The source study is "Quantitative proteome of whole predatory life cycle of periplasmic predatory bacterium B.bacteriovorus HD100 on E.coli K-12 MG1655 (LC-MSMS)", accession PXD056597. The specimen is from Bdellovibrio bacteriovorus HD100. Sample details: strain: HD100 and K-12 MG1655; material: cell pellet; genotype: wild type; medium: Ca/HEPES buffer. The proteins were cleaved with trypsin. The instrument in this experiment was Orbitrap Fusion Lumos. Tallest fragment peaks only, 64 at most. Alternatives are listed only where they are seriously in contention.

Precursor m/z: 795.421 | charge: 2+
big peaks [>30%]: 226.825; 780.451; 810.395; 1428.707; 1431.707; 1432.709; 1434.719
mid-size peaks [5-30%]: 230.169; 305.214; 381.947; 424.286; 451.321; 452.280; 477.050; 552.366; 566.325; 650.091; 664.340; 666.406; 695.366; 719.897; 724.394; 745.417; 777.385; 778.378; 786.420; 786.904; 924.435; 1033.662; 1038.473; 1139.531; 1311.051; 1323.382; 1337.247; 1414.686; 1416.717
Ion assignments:
  451.321 y1
  552.366 y2
  666.406 y3
  780.451 y4
  452.280 b1
  566.325 b2
  695.366 b3
  810.395 b4
  924.435 b5
  1038.473 b6
  1139.531 b7
  424.286 a1
  786.420 p-H2O^2
  786.904 p-NH3^2
  305.214 cleaved tag
Likeliest peptide: (+304.21)-FNEDNNTK(+304.21) (near certain)
Calculated mass: 1588.8342 Da
Protein match: Cis/trans isomerase (cti, Q6MMH8)
Protein positions: 598-605
Precursor neutral mass: 1588.827 Da
Stretches of unproven order: none